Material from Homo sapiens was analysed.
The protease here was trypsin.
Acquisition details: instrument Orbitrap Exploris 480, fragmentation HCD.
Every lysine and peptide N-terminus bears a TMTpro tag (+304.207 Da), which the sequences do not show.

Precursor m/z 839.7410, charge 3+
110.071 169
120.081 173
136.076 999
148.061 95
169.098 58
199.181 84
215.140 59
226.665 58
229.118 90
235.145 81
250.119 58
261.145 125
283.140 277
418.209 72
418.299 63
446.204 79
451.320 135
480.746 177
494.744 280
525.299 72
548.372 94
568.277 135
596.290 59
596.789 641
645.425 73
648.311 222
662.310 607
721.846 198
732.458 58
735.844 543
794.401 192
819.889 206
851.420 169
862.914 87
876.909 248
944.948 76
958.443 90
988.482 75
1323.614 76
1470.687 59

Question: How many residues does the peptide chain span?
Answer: 20 amino acid residues.

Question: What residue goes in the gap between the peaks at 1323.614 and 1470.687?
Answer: The gap equals 147.073 and corresponds to phenylalanine (F), which has a residue mass of 147.068.

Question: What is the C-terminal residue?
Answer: E = glutamate.

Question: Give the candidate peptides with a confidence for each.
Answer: GYGPDGHFGMFPANYVELIE
Posterior probability: 0.99

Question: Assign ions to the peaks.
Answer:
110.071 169 imm(H)
120.081 173 imm(F)
136.076 999 imm(Y)
148.061 95 y1
169.098 58 internal PA
199.181 84 ?
215.140 59 ?
226.665 58 ?
229.118 90 internal VE
235.145 81 ?
250.119 58 ?
261.145 125 y2
283.140 277 internal PAN
418.209 72 ?
418.299 63 ?
446.204 79 internal PANY
451.320 135 ?
480.746 177 ?
494.744 280 b7++
525.299 72 b2
548.372 94 ?
568.277 135 b8++
596.290 59 ?
596.789 641 b9++
645.425 73 ?
648.311 222 ?
662.310 607 b10++
721.846 198 ?
732.458 58 ?
735.844 543 b11++
794.401 192 b5
819.889 206 b13++
851.420 169 b6
862.914 87 ?
876.909 248 b14++
944.948 76 ?
958.443 90 b15++
988.482 75 b7
1323.614 76 b10
1470.687 59 b11